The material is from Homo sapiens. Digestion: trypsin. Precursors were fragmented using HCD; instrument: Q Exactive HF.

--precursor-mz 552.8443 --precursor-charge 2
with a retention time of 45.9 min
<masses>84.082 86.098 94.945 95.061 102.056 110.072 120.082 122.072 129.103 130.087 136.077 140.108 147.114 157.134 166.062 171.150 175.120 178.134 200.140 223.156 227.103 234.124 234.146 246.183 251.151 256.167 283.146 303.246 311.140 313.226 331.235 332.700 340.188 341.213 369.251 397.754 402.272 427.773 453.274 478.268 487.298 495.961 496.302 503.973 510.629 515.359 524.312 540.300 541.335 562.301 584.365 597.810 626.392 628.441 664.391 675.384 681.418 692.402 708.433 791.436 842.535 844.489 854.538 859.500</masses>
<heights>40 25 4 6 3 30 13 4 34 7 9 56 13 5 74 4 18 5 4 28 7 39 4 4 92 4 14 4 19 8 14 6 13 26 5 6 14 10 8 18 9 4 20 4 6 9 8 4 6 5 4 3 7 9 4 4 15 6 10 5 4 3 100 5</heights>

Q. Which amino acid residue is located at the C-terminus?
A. K, lysine.

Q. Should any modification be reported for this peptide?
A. The answer is yes: propionylation on K8.

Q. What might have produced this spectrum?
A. IHPELLAK[Propionyl]K (confidence 0.90)

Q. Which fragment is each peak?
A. K-NH3 immonium at 84.082, L/I immonium at 86.098, E immonium at 102.056, H immonium at 110.072, y1-H2O+ at 129.103, y1-NH3+ at 130.087, y1+ at 147.114, a2+ at 223.156, int PE at 227.103, b2+ at 251.151, int AK[Propionyl] at 256.167, y2-H2O+ at 313.226, y2+ at 331.235, int PEL at 340.188, int LAK[Propionyl] at 369.251, y3+ at 402.272, y7++ at 427.773, int PELL at 453.274, y8-H2O++ at 487.298, y8++ at 496.302, y4+ at 515.359, int PELLA at 524.312, y5+ at 628.441, int PELLAK[Propionyl] at 708.433, y7+ at 854.538

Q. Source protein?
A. Core histone macro-H2A.2 (MACROH2A2, Q9P0M6), residues 109 to 117; the same sequence is also encoded elsewhere (other genes: 1).

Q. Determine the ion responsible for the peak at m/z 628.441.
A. m/z 628.441 is labelled y5+, which refers to the last 5 residues (LLAKK), charge 1+.

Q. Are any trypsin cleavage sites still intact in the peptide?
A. No missed cleavages.

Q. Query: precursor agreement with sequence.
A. The expected m/z is 552.8424, making the error +3.4 ppm.